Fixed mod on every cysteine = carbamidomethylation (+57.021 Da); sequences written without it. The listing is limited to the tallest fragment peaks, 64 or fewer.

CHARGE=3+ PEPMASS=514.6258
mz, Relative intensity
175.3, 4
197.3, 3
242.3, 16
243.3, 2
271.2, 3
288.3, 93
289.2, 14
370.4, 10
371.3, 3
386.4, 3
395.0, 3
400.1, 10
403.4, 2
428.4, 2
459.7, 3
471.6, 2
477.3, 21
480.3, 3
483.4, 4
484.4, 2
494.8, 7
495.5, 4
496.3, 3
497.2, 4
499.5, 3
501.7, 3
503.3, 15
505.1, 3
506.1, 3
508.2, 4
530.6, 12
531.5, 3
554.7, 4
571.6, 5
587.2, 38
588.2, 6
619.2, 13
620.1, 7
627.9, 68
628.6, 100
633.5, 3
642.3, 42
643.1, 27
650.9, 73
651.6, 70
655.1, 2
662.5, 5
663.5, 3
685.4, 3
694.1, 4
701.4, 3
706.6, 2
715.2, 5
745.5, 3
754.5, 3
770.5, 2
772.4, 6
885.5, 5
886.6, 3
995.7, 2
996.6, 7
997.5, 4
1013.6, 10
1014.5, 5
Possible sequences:
* LKQLAAEQEKDIR [0.99]
PTMs: none; Calculated mass: 1540.8573 Da; Mass error: -1.1 ppm; Matched intensity: 44%; Backbone bonds with an ion: 8 of 12; Protein match: Electron transfer flavoprotein-ubiquinone oxidoreductase, mitochondrial (Etfdh, Q6UPE1); Residues: 86-98; Taxon: Rattus norvegicus; Order not shown by the fragments: A5-E7, Q8-K10
Fragment matches: {"y1": 175.3, "b2": 242.3, "y2": 288.3, "b3": 370.4, "b3 iso1": 371.3, "y6^2": 395.0, "y3": 403.4, "y12^3": 477.3, "b4": 483.4, "y9^2": 530.6, "y10^2": 587.2, "b11^2": 627.9, "y11^2": 650.9, "y12^2": 715.2, "b7": 754.5}

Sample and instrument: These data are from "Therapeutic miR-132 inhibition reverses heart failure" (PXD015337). Sample from Rattus norvegicus. Conditions of this sample: material: neonatal rat cardiomyocytes, membrane protein fraction. The proteins had been digested by trypsin. Run on Orbitrap Fusion Lumos. Fragment masses are of low resolution, good to about 0.5 m/z.